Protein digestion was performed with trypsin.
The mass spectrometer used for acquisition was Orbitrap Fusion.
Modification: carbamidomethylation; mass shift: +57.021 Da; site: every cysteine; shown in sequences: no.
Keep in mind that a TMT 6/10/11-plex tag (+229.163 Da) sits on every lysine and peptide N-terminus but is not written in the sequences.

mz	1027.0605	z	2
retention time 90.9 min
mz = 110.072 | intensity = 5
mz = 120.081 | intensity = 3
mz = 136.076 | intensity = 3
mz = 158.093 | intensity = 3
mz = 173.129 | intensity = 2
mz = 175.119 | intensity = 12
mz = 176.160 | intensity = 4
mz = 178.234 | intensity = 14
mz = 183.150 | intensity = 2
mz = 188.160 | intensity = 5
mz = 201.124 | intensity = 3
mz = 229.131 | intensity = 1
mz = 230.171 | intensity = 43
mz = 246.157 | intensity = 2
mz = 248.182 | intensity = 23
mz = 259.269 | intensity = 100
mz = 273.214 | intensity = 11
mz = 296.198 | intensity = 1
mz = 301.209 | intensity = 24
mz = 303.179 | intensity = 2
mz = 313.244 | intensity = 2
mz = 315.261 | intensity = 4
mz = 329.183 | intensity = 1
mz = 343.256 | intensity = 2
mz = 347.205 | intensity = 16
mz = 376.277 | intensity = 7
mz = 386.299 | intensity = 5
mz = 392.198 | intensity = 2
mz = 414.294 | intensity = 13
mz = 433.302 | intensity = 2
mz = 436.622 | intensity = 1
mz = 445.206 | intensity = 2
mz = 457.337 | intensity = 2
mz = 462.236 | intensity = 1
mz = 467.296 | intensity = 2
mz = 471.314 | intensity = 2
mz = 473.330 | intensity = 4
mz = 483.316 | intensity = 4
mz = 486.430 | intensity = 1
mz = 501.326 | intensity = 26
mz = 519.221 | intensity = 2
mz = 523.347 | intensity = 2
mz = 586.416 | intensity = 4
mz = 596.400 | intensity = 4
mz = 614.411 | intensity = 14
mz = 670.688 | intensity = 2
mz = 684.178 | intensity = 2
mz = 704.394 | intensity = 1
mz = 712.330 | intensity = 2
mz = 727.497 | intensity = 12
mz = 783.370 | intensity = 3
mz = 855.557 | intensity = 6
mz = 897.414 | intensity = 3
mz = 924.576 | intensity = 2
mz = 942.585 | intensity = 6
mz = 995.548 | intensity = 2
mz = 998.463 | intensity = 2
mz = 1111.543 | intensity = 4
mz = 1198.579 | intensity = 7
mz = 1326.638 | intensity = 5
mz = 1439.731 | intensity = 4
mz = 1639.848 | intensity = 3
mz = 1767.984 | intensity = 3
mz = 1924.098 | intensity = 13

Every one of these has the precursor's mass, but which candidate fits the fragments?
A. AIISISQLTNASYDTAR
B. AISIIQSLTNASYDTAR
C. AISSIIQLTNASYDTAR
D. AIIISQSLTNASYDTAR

Chosen: B (AISIIQSLTNASYDTAR). Totals of matched b and y ions: 17 for A, 20 for B, 14 for C and 17 for D.

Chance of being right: 0.99
Identified fragments: 136.076 imm Y, 158.093 y1-NH3+, 173.129 int(IS-CO), 175.119 y1+, 201.124 int(IS), 229.131 y2-NH3+, 230.171 cleaved tag, 246.157 y2+, 273.214 a1+, 301.209 b1+, 329.183 int(IQS), 347.205 y3+, 386.299 a2+, 414.294 b2+, 445.206 y4-NH3+, 462.236 y4+, 473.330 a3+, 483.316 b3-H2O+, 501.326 b3+, 586.416 a4+, 596.400 b4-H2O+, 614.411 b4+, 712.330 y6+, 727.497 b5+, 783.370 y7+, 855.557 b6+, 897.414 y8+, 924.576 b7-H2O+, 942.585 b7+, 998.463 y9+, 1111.543 y10+, 1198.579 y11+, 1326.638 y12+, 1439.731 y13+, 1639.848 y15+